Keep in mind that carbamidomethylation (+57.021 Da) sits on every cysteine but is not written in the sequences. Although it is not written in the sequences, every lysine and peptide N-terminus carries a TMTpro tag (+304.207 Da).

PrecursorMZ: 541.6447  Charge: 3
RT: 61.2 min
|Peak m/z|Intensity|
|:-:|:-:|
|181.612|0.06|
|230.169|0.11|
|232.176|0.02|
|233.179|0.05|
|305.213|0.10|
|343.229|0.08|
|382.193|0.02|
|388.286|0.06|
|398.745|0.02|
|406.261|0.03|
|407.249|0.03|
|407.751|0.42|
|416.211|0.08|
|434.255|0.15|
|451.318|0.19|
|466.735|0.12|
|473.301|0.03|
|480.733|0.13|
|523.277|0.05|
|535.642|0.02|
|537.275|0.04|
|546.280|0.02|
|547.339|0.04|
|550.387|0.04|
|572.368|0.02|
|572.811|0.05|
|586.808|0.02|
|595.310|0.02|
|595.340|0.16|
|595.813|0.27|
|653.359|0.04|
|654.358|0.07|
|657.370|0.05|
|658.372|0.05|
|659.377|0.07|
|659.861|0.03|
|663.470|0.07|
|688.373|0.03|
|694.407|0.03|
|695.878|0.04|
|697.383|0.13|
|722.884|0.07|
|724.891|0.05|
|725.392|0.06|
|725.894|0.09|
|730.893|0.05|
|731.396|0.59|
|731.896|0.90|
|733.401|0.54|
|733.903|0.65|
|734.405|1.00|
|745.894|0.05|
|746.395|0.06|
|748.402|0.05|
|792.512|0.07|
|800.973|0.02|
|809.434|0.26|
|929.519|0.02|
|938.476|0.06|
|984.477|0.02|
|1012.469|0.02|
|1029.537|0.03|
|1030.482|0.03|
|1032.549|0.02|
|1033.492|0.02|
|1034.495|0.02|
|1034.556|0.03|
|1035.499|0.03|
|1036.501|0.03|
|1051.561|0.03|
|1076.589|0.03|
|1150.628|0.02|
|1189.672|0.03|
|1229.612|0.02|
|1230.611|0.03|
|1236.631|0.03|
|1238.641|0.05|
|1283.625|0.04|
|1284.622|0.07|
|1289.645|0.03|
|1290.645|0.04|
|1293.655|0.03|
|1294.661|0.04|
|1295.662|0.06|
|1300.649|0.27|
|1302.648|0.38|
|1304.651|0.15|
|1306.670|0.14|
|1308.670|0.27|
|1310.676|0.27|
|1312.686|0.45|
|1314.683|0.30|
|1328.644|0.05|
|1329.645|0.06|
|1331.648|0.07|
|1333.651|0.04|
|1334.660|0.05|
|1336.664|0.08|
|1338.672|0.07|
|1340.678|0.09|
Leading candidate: unknown
Observed mass: 1621.912 Da

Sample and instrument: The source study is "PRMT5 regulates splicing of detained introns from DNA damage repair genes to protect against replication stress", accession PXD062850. Sampled organism(s): Homo sapiens. Conditions of this sample: material: Merkel cell carcinoma cells. Protease for the digest: trypsin. Tandem mass spectra were obtained on Orbitrap Eclipse by means of HCD fragmentation.